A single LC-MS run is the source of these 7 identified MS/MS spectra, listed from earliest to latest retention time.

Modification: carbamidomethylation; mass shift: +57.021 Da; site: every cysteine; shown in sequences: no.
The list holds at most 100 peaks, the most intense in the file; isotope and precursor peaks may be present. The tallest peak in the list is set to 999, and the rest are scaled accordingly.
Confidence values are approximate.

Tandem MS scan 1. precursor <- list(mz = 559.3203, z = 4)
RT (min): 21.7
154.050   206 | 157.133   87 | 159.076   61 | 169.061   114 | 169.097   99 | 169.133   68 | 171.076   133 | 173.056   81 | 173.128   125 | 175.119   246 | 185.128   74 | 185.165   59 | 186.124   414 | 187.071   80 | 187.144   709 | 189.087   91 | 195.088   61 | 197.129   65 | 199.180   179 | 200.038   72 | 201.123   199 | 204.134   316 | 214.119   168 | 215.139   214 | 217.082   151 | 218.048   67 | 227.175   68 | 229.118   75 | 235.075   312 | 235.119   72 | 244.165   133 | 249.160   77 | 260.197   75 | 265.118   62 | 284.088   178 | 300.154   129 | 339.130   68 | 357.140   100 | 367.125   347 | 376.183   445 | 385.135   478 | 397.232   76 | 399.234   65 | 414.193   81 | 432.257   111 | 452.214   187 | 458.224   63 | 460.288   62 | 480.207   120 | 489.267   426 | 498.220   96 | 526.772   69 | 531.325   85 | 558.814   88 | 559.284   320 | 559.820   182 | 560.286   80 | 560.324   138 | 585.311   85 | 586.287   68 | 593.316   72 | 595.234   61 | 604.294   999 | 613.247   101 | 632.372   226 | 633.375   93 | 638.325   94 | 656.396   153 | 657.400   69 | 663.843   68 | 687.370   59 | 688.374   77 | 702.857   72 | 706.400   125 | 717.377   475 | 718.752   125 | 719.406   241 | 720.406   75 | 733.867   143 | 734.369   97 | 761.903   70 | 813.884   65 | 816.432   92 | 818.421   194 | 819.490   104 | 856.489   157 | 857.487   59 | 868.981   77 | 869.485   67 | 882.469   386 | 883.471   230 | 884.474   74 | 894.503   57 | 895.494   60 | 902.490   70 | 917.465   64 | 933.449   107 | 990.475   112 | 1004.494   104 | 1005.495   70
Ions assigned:
169.10,b2-NH3
186.12,b2
187.14,y3 2+
260.20,y2
397.23,y7 2+
399.23,b4
656.40,y6
657.40,y6 13C
868.98,y16 2+
869.49,y16 2+ 13C
894.50,y8
Leading candidate: GKNVVTSNKELVATHGPELLK (0.90)
PTMs: none
Elemental formula: C98H168N28O31

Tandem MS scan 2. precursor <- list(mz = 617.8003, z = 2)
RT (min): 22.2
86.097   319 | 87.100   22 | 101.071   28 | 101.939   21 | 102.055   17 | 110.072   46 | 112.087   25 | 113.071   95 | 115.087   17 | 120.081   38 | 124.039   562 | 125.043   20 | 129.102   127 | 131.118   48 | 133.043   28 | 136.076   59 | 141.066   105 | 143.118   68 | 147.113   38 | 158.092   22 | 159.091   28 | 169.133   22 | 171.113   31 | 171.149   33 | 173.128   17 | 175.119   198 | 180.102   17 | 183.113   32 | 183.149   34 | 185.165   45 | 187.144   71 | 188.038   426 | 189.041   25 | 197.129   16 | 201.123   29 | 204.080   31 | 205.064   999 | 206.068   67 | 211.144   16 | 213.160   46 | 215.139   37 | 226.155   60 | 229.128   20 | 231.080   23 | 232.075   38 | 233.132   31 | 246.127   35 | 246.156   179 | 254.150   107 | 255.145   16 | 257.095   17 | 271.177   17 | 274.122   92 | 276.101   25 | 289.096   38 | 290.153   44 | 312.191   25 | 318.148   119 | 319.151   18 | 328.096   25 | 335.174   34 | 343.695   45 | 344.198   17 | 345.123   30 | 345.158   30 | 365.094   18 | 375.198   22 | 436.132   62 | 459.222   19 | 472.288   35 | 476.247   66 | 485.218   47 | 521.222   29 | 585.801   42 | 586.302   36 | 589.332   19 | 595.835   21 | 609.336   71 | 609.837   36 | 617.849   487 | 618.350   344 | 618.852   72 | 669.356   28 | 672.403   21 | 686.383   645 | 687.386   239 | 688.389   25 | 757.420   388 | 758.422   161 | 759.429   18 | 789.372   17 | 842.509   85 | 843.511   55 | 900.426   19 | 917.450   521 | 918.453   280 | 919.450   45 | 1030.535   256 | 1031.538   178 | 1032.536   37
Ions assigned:
86.10,immonium L/I
87.10,immonium L/I 13C
102.06,immonium E
112.09,immonium R-NH3
133.04,immonium C(cam)
141.07,b2-CH4SO
158.09,y1-NH3
175.12,y1
183.15,int(PI-CO)
187.14,int(IT-CO)
197.13,int(IT-H2O)
204.08,int(CA-CO)
205.06,b2
206.07,b2 13C
211.14,int(PI)
215.14,int(IT)
229.13,y2-NH3
232.08,int(CA)
246.13,int(IC-CO)
246.16,y2
254.15,b3-CH4SO
274.12,int(IC)
290.15,a3
312.19,int(PIT)
318.15,b3
319.15,b3 13C
343.70,y6 2+
344.20,y6 2+ 13C
345.16,int(ICA)
375.20,y3
476.25,y4
485.22,b5-CH4SO
585.80,precursor-CH4SO 2+
586.30,precursor-CH4SO 2+ 13C
589.33,y5
669.36,y6-NH3
686.38,y6
687.39,y6 13C
688.39,y6 13C2
757.42,y7
758.42,y7 13C
759.43,y7 13C2
900.43,y8-NH3
917.45,y8
918.45,y8 13C
919.45,y8 13C2
1030.54,y9
1031.54,y9 13C
1032.54,y9 13C2
Leading candidate: GM[+15.9949]ICAPITEAR (0.99)
PTMs: oxidation on M2
Elemental formula: C50H87N15O17S2

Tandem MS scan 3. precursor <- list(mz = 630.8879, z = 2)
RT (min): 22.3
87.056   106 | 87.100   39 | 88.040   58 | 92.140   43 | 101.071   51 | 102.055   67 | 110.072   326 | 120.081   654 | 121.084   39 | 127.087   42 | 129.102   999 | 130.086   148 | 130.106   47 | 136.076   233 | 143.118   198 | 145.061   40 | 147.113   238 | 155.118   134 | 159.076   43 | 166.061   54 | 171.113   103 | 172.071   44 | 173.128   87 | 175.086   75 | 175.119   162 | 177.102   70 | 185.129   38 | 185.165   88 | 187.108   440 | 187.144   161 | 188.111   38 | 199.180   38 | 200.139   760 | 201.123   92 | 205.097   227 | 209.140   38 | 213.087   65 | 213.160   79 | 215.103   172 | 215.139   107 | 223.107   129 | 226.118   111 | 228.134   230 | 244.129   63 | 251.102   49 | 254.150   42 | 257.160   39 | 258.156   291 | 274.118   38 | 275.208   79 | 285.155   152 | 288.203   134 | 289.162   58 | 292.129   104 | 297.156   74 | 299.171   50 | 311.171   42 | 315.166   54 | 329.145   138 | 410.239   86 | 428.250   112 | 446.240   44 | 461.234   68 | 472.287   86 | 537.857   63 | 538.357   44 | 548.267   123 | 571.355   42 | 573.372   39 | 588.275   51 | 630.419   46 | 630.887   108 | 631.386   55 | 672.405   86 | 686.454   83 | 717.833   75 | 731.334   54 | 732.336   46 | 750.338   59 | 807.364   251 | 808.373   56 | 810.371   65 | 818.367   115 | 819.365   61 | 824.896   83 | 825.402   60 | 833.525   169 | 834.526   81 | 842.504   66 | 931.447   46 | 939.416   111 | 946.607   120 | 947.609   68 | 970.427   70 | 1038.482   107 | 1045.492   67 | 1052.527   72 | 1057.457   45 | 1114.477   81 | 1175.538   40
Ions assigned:
87.06,immonium N
88.04,immonium D
120.08,immonium F
121.08,immonium F 13C
129.10,y1-H2O
130.09,y1-NH3
130.11,y1-H2O 13C
147.11,y1
159.08,a2
275.21,y2
297.16,b3-H2O
315.17,b3
410.24,b4-H2O
428.25,b4
537.86,y9 2+
538.36,y9 2+ 13C
573.37,y5
630.89,precursor 2+
631.39,precursor 2+ 13C
686.45,y6
833.53,y7
834.53,y7 13C
946.61,y8
947.61,y8 13C
Leading candidate: ADKLFINALKK (0.99)
PTMs: none
Elemental formula: C59H101N15O15

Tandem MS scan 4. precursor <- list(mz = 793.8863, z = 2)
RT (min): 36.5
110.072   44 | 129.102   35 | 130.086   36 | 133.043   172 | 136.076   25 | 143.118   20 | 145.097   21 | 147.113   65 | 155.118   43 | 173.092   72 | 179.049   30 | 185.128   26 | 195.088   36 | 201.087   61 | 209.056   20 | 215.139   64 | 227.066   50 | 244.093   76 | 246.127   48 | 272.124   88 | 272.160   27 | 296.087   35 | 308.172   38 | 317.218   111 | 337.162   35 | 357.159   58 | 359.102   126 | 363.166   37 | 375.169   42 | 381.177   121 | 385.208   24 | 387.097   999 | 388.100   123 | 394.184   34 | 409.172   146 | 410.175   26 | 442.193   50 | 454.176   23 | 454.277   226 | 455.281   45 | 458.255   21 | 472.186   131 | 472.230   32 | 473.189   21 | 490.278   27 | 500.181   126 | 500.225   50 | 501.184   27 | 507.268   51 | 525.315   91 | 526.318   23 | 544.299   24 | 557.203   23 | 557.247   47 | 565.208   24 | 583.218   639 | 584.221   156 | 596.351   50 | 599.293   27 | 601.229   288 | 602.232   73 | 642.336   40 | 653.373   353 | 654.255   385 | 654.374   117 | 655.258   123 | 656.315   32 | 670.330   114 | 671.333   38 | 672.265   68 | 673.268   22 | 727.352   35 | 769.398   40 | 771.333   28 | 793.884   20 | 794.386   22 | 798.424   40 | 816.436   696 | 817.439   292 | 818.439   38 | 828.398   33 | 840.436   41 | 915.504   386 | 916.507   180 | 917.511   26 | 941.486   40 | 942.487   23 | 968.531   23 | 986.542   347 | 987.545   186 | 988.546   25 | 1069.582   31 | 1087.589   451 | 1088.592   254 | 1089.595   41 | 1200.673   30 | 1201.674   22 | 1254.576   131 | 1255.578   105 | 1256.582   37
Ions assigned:
110.07,immonium H
129.10,y1-H2O
130.09,y1-NH3
133.04,immonium C(cam)
136.08,immonium Y
145.10,int(TA-CO)
147.11,y1
173.09,int(TA)
195.09,int(HG)
209.06,b2-H2O
215.14,int(IT)
227.07,b2
272.16,int(TAV)
308.17,int(HGI)
317.22,y3
337.16,int(GAAH)
357.16,int(CIT-H2O)
359.10,a3
363.17,int(YGAA)
375.17,int(CIT)
387.10,b3
388.10,b3 13C
454.28,y4
455.28,y4 13C
458.26,y9 2+
472.19,a4
473.19,a4 13C
500.18,b4
501.18,b4 13C
525.32,y5
526.32,y5 13C
544.30,y11 2+
583.22,b5-H2O
584.22,b5-H2O 13C
596.35,y6
601.23,b5
602.23,b5 13C
653.37,y7
654.26,b6-H2O
654.37,y7 13C
655.26,b6-H2O 13C
672.27,b6
673.27,b6 13C
771.33,b7
793.88,precursor 2+
794.39,precursor 2+ 13C
816.44,y8
817.44,y8 13C
818.44,y8 13C2
915.50,y9
916.51,y9 13C
917.51,y9 13C2
986.54,y10
987.55,y10 13C
988.55,y10 13C2
1069.58,y11-H2O
1087.59,y11
1088.59,y11 13C
1089.60,y11 13C2
1200.67,y12
1201.67,y12 13C
Leading candidate: [-17.0265]-QDCITAVYGAAHGIK (0.99)
PTMs: cyclisation to pyroglutamate on the N-terminus
Elemental formula: C69H107N19O22S

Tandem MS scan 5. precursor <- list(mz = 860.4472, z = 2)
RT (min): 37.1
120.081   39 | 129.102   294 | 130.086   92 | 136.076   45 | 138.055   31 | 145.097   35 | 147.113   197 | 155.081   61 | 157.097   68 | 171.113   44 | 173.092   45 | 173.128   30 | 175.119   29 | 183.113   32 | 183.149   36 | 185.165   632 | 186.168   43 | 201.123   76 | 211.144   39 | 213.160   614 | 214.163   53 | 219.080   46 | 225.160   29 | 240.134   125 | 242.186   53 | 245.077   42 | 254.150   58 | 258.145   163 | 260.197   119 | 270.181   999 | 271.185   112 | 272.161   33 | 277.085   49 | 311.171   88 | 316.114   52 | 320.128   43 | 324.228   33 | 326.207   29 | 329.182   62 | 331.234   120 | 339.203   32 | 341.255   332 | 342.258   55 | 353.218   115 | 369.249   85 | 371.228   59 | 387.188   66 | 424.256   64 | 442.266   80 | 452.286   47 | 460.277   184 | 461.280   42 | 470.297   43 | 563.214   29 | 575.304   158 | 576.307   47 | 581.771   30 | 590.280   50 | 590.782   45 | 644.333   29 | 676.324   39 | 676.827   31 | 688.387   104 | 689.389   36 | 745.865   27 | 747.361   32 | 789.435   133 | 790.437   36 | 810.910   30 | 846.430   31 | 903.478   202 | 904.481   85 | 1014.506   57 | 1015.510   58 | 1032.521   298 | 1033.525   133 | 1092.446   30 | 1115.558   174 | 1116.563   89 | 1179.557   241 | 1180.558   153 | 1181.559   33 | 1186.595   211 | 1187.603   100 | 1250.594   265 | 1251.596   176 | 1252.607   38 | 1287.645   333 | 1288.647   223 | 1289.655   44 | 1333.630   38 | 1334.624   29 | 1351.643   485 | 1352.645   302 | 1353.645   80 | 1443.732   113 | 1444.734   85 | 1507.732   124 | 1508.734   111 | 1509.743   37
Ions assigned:
129.10,y1-H2O
130.09,y1-NH3
145.10,int(TA-CO)
147.11,y1
155.08,int(TA-H2O)
157.10,int(GV)
171.11,int(LG)
173.09,int(TA)
173.13,int(VT-CO)
183.11,int(VT-H2O)
185.17,a2
186.17,a2 13C
201.12,int(VT)
213.16,b2
214.16,b2 13C
219.08,int(AM[+15.9949])
240.13,int(GVT-H2O)
242.19,a3
245.08,int(DE)
254.15,int(VTA-H2O)
258.15,int(GVT)
260.20,y2
270.18,b3
271.19,b3 13C
272.16,int(VTA)
277.09,int(M[+15.9949]E)
311.17,int(NTL-H2O)
316.11,int(DEA)
320.13,int(TAM[+15.9949])
329.18,int(NTL)
331.23,y3
341.26,a4
342.26,a4 13C
369.25,b4
371.23,int(LGVT)
442.27,y4-H2O
452.29,b5-H2O
460.28,y4
461.28,y4 13C
470.30,b5
575.30,y5
576.31,y5 13C
581.77,y10-NH3 2+
590.28,y10 2+
590.78,y10 2+ 13C
676.32,y12 2+
676.83,y12 2+ 13C
688.39,y6
689.39,y6 13C
789.44,y7
790.44,y7 13C
810.91,y15 2+
903.48,y8
904.48,y8 13C
1115.56,y10-CH4SO
1116.56,y10-CH4SO 13C
1179.56,y10
1180.56,y10 13C
1181.56,y10 13C2
1186.60,y11-CH4SO
1187.60,y11-CH4SO 13C
1250.59,y11
1251.60,y11 13C
1252.61,y11 13C2
1287.65,y12-CH4SO
1288.65,y12-CH4SO 13C
1289.66,y12-CH4SO 13C2
1333.63,y12-H2O
1334.62,y12-H2O 13C
1351.64,y12
1352.65,y12 13C
1353.65,y12 13C2
1443.73,y14-CH4SO
1444.73,y14-CH4SO 13C
1507.73,y14
1508.73,y14 13C
1509.74,y14 13C2
Leading candidate: VLGVTAM[+15.9949]ENTLDEAIK (0.99)
PTMs: oxidation on M7
Elemental formula: C73H126N18O27S

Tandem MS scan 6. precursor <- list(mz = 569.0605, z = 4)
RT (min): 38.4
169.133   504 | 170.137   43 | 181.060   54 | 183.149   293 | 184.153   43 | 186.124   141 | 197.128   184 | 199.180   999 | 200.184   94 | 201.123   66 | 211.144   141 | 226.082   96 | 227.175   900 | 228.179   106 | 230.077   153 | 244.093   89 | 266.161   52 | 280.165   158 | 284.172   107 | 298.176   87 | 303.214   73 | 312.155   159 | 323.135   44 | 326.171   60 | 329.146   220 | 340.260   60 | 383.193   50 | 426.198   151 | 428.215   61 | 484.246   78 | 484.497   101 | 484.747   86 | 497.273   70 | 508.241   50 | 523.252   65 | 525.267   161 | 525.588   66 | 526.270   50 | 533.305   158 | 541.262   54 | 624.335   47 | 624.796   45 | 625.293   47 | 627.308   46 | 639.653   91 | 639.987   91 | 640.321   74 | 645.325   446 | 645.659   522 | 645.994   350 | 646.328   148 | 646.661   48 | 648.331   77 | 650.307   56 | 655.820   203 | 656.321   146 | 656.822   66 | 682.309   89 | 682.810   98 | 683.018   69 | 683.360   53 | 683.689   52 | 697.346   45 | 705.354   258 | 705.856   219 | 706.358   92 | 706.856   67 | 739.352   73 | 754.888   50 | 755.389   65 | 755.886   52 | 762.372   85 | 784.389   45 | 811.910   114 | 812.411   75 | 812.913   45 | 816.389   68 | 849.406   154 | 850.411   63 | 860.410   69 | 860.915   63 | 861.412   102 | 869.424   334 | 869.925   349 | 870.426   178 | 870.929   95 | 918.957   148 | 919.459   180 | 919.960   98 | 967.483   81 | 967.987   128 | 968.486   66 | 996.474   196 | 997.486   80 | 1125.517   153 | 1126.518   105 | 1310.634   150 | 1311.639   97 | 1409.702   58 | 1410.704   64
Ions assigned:
169.13,int(PV-CO)
170.14,int(PV-CO) 13C
183.15,int(LP-CO)
184.15,int(LP-CO) 13C
186.12,int(GK)
197.13,int(PV)
199.18,a2
200.18,a2 13C
211.14,int(LP)
227.18,b2
228.18,b2 13C
230.08,int(DN)
303.21,y2
312.16,int(PVD)
329.15,int(VDN)
340.26,b3
426.20,int(PVDN)
428.22,int(VDNV)
484.25,y17 4+
484.50,y17 4+ 13C
484.75,y17 4+ 13C2
525.27,int(PVDNV)
526.27,int(PVDNV) 13C
533.31,y4
624.34,int(PVDNVV)
627.31,y10 2+
645.33,y17 3+
645.66,y17 3+ 13C
645.99,y17 3+ 13C2
646.33,y17 3+ 13C3
648.33,y5
655.82,y11 2+
656.32,y11 2+ 13C
656.82,y11 2+ 13C2
683.02,y18 3+
705.35,y12 2+
705.86,y12 2+ 13C
706.36,y12 2+ 13C2
706.86,y12 2+ 13C3
754.89,y13 2+
755.39,y13 2+ 13C
755.89,y13 2+ 13C2
762.37,y6
811.91,y14 2+
812.41,y14 2+ 13C
812.91,y14 2+ 13C2
849.41,y7
850.41,y7 13C
869.42,y15 2+
869.93,y15 2+ 13C
870.43,y15 2+ 13C2
870.93,y15 2+ 13C3
918.96,y16 2+
919.46,y16 2+ 13C
919.96,y16 2+ 13C2
967.48,y17 2+
967.99,y17 2+ 13C
968.49,y17 2+ 13C2
996.47,y8
997.49,y8 13C
1125.52,y9
1126.52,y9 13C
1310.63,y11
1311.64,y11 13C
1409.70,y12
1410.70,y12 13C
Leading candidate: LLLPVDNVVGKEFSNDTERK (0.99)
PTMs: none
Elemental formula: C100H165N27O33

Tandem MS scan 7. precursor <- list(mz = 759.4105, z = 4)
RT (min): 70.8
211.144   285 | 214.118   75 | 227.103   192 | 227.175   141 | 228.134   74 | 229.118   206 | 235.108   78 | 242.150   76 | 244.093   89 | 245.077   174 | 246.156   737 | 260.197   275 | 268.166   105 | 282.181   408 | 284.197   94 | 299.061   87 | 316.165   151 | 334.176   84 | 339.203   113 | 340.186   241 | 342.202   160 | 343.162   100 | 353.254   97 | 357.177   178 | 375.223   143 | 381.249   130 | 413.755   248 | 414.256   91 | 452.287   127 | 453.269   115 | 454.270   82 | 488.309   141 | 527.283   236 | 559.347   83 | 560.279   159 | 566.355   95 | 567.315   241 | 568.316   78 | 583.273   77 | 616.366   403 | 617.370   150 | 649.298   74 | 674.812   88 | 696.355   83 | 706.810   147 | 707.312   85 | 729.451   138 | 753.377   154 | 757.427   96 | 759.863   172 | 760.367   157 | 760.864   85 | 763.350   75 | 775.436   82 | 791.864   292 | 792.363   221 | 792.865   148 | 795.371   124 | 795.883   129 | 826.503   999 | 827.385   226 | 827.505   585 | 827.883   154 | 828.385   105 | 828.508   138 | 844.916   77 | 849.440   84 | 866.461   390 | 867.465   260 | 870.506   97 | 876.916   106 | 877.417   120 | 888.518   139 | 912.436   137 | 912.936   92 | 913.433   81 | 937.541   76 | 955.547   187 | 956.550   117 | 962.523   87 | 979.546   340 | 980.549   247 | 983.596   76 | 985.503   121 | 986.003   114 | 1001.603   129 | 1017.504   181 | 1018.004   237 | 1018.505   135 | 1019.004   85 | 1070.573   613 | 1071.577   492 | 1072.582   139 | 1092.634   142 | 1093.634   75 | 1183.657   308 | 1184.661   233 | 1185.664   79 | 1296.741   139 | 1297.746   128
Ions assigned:
228.13,int(AVG)
235.11,b2
242.15,int(AVA)
246.16,y2
282.18,int(PIA)
316.17,b3-H2O
334.18,b3
342.20,int(IDI)
357.18,int(AGID)
381.25,int(GLLP)
452.29,int(PIAVA)
560.28,y6
649.30,y12 2+
674.81,y13-CH4SO 2+
706.81,y13 2+
707.31,y13 2+ 13C
757.43,b8-H2O
759.86,y15-CH4SO 2+
760.37,y15-CH4SO 2+ 13C
760.86,y15-CH4SO 2+ 13C2
763.35,y14 2+
775.44,b8
791.86,y15 2+
792.36,y15 2+ 13C
792.87,y15 2+ 13C2
827.39,y16 2+
827.88,y16 2+ 13C
828.39,y16 2+ 13C2
844.92,y17-CH4SO 2+
870.51,b9-H2O
876.92,y17 2+
877.42,y17 2+ 13C
888.52,b9
912.44,y18 2+
912.94,y18 2+ 13C
913.43,y18 2+ 13C2
983.60,b10-H2O
985.50,y20-CH4SO 2+
986.00,y20-CH4SO 2+ 13C
1001.60,b10
1017.50,y20 2+
1018.00,y20 2+ 13C
1018.51,y20 2+ 13C2
1019.00,y20 2+ 13C3
Leading candidate: FSVLTAVGLLPIAVAGIDIDSM[+15.9949]M[+15.9949]KGAADAR (0.90)
PTMs: oxidation on M22 and oxidation on M23
Elemental formula: C133H224N34O42S2
Another precursor seems to contribute: AIVNEPEILLLDEPLGALDLK, 3+, precursor 759.10. Ions: y2 260.20, b3 284.20, y3 375.22, y4 488.31, b5 527.28, y5 559.35, y6 616.37, y7 729.45, b7 753.38, y8 826.50, b8 866.46, y9 955.55, b9 979.55, y10 1070.57, b10 1092.63, y11 1183.66, y12 1296.74

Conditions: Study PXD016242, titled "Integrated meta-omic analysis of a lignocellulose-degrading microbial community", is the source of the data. Recorded for this sample: organism: SEM1b microbial consortium (Ruminiclostridium thermocellum, Coprothermobacter proteolyticus, Methanothermobacter thermautotrophicus and others); material: cells from culture; medium: spruce cellulose medium; time: 23 h. The digest was prepared with trypsin. Acquisition details: instrument Q Exactive, fragmentation HCD.